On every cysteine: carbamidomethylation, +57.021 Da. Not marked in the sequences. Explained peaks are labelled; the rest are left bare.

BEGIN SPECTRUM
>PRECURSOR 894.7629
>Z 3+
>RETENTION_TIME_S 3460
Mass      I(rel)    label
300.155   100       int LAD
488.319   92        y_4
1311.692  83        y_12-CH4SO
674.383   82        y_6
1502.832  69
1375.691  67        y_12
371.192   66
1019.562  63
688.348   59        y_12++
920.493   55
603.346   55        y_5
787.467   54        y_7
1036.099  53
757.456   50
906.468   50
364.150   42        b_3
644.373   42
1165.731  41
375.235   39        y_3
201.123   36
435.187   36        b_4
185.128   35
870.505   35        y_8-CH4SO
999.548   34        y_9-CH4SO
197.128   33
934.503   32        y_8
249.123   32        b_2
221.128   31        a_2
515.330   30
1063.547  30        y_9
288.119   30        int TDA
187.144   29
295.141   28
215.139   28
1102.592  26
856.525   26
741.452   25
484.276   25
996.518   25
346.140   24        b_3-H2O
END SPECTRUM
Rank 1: FTDAVTGGYFFTPSQEM(ox)LADLTVR (prob. 90%)
Mods: oxidation on M17; Elemental formula: C121H180N28O39S; Cleavages seen: 11 of 23; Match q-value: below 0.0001; Species: Aliivibrio salmonicida; Neutral mass: 2681.267 Da; Order not fixed by the main ion series: F1-T2, V5-T12, P13-Q15, T22-R24

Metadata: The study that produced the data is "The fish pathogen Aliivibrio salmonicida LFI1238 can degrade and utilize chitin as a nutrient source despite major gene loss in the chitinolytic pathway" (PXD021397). Sample from Aliivibrio salmonicida LFI1238. Sample conditions: strain: LFI1238; medium: minimal medium with 1% beta-chitin as sole carbon source; time: mid-exponential phase. The peptides result from digestion with trypsin. Instrument = Q Exactive; fragmentation = HCD.